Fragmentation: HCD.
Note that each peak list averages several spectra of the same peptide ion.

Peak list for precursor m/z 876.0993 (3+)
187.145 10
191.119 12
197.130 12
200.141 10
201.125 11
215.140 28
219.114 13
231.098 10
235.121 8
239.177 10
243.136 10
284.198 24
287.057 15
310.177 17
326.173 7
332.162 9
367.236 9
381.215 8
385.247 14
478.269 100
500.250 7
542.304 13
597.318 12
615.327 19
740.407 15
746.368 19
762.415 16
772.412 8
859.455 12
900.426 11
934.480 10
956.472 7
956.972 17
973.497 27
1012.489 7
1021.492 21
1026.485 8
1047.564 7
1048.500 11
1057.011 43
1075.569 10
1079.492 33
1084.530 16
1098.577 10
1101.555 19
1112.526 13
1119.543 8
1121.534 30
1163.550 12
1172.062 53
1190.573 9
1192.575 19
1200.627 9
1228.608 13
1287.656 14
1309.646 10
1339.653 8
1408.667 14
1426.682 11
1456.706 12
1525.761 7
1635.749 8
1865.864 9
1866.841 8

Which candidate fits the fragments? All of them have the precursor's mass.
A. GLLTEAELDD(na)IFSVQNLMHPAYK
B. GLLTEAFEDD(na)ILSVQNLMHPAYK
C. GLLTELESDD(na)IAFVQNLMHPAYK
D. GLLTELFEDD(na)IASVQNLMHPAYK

The answer is A. The number of matched b and y ions is 23 for A, 20 for B, 17 for C and 19 for D.

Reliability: confident, 99%
Peak assignments: {"y4": 478.269, "y20^2": 1172.062, "y18^2": 1057.011, "b10": 1079.492, "y19^2": 1121.534, "LT internal": 215.140, "y8": 973.497, "b3": 284.198, "y17^2": 1021.492, "y6": 746.368, "b11": 1192.575, "y9": 1101.555, "y5": 615.327, "y16^2": 956.972, "y2": 310.177, "y9-NH3": 1084.530, "y11": 1287.656, "b4": 385.247, "b13-H2O": 1408.667, "y19-H2O^2": 1112.526, "y21^2": 1228.608, "y7": 859.455, "LT-H2O internal": 197.130, "y20-NH3^2": 1163.550, "y18-NH3^2": 1048.500, "y15^2": 900.426, "b13": 1426.682, "EL internal": 243.136, "TE internal": 231.098, "LT-CO internal": 187.145, "PAY internal": 332.162, "b4-H2O": 367.236, "y10": 1200.627, "b12": 1339.653, "HP internal": 235.121, "y3": 381.215, "y17-H2O^2": 1012.489, "y8-NH3": 956.472}